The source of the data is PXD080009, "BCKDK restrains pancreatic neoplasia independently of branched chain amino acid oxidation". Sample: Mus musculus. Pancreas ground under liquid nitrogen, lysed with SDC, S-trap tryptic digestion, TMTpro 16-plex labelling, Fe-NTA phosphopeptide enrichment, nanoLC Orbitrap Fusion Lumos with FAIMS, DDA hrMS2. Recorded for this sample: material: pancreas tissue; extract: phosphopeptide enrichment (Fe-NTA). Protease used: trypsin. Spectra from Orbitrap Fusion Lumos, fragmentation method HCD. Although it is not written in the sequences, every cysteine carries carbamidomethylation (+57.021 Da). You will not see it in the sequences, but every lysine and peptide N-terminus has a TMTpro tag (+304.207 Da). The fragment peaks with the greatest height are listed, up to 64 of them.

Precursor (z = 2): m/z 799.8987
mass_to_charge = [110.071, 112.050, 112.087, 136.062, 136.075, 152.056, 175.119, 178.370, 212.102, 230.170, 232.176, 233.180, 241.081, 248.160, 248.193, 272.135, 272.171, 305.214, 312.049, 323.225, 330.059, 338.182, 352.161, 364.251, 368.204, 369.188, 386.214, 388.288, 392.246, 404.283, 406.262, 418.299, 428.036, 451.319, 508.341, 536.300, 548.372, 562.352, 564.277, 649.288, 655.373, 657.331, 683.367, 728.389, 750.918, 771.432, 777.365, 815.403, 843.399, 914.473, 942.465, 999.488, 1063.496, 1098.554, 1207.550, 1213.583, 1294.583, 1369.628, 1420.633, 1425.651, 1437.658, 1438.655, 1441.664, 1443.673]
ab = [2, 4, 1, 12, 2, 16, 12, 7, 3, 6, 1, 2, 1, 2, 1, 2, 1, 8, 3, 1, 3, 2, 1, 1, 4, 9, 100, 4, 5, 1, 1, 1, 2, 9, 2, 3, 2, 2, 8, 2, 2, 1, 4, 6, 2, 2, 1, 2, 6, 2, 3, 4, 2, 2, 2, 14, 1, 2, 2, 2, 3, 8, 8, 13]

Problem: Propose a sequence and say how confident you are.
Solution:
- SGSFCVGVDPNR [0.99]

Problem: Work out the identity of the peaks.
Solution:
386.214 y3
1213.583 b9
175.119 y1
369.188 y3-NH3
305.214 whole tag
843.399 b5
392.246 b1
368.204 y3-H2O
999.488 b7
683.367 b4
212.102 internal-PN
942.465 b6
536.300 b3
272.135 y2-NH3
1207.550 y11
815.403 a5
655.373 a4
1098.554 b8
1063.496 y9
914.473 a6
657.331 y6
364.251 a1
112.087 imm. R-NH3

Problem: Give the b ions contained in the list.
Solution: b1, b3, b4, b5, b6, b7, b8 and b9.

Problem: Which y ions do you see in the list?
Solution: y1, y3, y6, y9 and y11.

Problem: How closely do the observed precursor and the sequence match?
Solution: That is an error of -0.9 ppm, since the calculated m/z is 799.8994.